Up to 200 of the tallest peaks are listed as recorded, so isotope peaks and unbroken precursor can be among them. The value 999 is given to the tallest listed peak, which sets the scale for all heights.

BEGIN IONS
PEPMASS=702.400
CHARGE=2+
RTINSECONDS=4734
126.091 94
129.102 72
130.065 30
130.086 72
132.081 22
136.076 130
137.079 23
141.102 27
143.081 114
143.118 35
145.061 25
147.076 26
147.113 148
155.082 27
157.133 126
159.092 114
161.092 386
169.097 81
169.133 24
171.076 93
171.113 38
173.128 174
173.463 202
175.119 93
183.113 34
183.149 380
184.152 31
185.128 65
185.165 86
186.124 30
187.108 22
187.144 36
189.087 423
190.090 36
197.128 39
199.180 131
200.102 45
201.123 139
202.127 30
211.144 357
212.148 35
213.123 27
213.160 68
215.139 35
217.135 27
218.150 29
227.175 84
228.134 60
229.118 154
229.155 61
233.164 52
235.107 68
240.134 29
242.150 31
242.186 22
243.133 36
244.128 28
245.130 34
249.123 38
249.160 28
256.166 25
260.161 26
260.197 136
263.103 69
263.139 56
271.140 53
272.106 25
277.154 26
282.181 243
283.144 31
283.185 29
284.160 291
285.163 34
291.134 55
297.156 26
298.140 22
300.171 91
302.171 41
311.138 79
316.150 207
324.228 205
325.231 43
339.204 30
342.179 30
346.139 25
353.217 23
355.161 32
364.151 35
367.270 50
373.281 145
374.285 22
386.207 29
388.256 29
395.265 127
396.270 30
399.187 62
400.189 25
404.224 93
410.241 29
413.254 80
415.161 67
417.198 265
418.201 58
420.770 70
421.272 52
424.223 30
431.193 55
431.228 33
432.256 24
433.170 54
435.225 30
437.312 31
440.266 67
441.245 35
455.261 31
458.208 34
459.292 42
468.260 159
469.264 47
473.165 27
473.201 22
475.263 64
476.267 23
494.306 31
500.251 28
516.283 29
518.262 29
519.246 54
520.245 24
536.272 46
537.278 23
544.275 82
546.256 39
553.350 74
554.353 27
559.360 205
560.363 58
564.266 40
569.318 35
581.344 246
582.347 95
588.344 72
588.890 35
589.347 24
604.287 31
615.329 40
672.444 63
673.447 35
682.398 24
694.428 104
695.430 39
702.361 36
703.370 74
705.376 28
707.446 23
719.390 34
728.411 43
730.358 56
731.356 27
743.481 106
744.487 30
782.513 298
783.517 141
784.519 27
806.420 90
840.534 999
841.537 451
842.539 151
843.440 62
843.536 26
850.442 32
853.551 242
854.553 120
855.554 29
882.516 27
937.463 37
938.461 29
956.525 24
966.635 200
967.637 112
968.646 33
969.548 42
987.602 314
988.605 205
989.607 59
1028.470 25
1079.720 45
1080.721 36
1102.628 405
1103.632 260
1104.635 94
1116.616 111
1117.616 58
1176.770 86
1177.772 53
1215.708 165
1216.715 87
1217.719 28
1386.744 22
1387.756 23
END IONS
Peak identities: 147.113 = y1+ +K, 260.197 = y2+ +L, 373.281 = y3+ +L, 559.360 = y4+ +W, 672.444 = y5+ +L, 743.481 = y6+ +A, 840.534 = y7+ +P, 420.770 = y7++, 987.602 = y8+ +F, 494.306 = y8++, 1102.628 = y9+ +D, 1215.708 = y10+ +L, 189.087 = b2+ +TS, 302.171 = b3+ +L, 417.198 = b4+ +D, 564.266 = b5+ +F, 129.102 = y1-H2O+, 130.086 = y1-NH3+, 242.186 = y2-H2O+, 171.076 = b2-H2O+, 284.160 = b3-H2O+, 399.187 = b4-H2O+, 546.256 = b5-H2O+, 161.092 = a2+, 536.272 = a5+, 282.181 = int PAL, 298.140 = int SLD-H2O, 316.150 = int SLD, 413.254 = int LWL, 431.193 = int DFPA, 468.260 = int PALW, 581.344 = int PALWL, 694.428 = int PALWLL, 159.092 = W immonium, 190.090 = b2+ M+1, 283.185 = int PAL M+1, 285.163 = b3-H2O+ M+1, 374.285 = y3+ M+1, 400.189 = b4-H2O+ M+1, 418.201 = b4+ M+1, 421.272 = y7++ M+1, 469.264 = int PALW M+1, 537.278 = a5+ M+1, 560.363 = y4+ M+1, 582.347 = int PALWL M+1, 673.447 = y5+ M+1, 695.430 = int PALWLL M+1, 744.487 = y6+ M+1, 841.537 = y7+ M+1, 842.539 = y7+ M+2, 843.536 = y7+ M+3, 988.605 = y8+ M+1, 989.607 = y8+ M+2, 1103.632 = y9+ M+1, 1104.635 = y9+ M+2, 1216.715 = y10+ M+1, 1217.719 = y10+ M+2
Potential peptides:
* TSLDFPALWLLK (confident)
Modified residues: none
Elemental formula: C69H106N14O17
Calculated mass: 1402.7860 Da
Bond coverage: 10 of 11
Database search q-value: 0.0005
Observed mass: 1402.785 Da
Residues the ladder does not order: T1-S2

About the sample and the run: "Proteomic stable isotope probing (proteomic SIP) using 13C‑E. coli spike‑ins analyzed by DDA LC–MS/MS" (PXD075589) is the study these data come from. Sample details: organism: mouse gut microbiome with Escherichia coli spike-in; material: feces peptides spiked with E. coli peptides; treatment: 13C-labeled E. coli peptide spike-in; dose: 2 atom% 13C. Proteins were subjected to digestion with trypsin. Recorded with HCD fragmentation (instrument: Orbitrap Fusion).